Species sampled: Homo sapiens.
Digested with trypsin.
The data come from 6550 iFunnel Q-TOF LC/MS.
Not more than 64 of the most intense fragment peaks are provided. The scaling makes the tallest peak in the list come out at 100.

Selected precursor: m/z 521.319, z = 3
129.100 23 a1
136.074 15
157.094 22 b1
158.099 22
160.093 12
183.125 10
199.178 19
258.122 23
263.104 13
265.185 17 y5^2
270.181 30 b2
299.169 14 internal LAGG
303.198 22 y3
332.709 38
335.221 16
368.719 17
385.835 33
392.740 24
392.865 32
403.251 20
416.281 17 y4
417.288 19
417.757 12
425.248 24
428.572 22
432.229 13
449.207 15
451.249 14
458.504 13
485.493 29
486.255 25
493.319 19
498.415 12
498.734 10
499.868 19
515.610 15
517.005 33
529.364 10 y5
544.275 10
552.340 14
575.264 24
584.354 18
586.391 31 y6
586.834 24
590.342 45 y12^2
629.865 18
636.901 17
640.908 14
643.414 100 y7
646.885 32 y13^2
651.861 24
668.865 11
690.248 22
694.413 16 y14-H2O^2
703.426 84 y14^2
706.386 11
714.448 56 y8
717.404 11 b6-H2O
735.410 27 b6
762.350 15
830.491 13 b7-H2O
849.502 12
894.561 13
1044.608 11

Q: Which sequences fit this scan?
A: (+43.01)-LLIHQSLAGGIIGVK - 85%

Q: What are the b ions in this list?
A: b1, b2 and b6.

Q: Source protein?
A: Heterogeneous nuclear ribonucleoprotein K (HNRNPK, P61978), residues 149 to 163.

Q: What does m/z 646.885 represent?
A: What appears at m/z 646.885 is y13^2, namely the last 13 residues (IHQSLAGGIIGVK), charge 2+.

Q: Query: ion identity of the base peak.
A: That's y7 at m/z 643.414, in other words the last 7 residues (GGIIGVK), charge 1+.